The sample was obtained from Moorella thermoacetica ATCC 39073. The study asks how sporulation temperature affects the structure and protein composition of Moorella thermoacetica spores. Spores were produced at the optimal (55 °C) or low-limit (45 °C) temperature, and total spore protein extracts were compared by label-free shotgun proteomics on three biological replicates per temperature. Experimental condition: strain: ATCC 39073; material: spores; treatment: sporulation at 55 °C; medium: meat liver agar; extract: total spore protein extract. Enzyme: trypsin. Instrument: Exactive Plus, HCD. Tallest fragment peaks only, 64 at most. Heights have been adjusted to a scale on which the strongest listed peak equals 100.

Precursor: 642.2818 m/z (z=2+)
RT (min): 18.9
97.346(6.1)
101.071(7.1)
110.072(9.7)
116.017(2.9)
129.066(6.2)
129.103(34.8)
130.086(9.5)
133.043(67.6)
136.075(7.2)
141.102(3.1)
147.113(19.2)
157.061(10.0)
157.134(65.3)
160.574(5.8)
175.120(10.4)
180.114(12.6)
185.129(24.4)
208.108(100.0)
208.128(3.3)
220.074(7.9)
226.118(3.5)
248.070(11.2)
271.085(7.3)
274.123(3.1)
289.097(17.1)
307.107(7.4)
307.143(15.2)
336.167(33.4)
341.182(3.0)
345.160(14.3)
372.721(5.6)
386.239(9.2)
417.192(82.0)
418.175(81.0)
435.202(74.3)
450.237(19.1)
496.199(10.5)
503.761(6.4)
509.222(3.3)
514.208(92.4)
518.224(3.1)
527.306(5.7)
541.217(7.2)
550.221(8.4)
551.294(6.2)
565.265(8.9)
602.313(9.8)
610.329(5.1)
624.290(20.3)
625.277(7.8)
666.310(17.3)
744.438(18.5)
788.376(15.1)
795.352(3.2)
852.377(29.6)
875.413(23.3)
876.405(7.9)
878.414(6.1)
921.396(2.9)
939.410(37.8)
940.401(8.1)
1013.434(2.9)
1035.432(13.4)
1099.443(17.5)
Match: ALC[+57.0215]SGETDGM[+15.9949]VK
Match confidence: confident, 99%
Close rivals: none close
Mods: carbamidomethylation on C3 and oxidation on M10; Intensity explained: 44%; Backbone bonds with an ion: 8 of 11; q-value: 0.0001; Observed mass: 1282.549 Da
Assignments: 129.103 is y1-H2O, 130.086 is y1-NH3, 133.043 is imm. C(cam), 147.113 is y1, 157.134 is a2, 185.129 is b2, 345.160 is b3, 386.239 is y4-CH4SO, 418.175 is y8-NH3(2+), 450.237 is y4, 518.224 is y10-CH4SO(2+), 541.217 is y10-H2O(2+), 550.221 is y10(2+), 565.265 is y5, 602.313 is y6-CH4SO, 666.310 is y6, 788.376 is y8-CH4SO, 795.352 is y7, 852.377 is y8, 875.413 is y9-CH4SO, 921.396 is y9-H2O, 939.410 is y9, 1099.443 is y10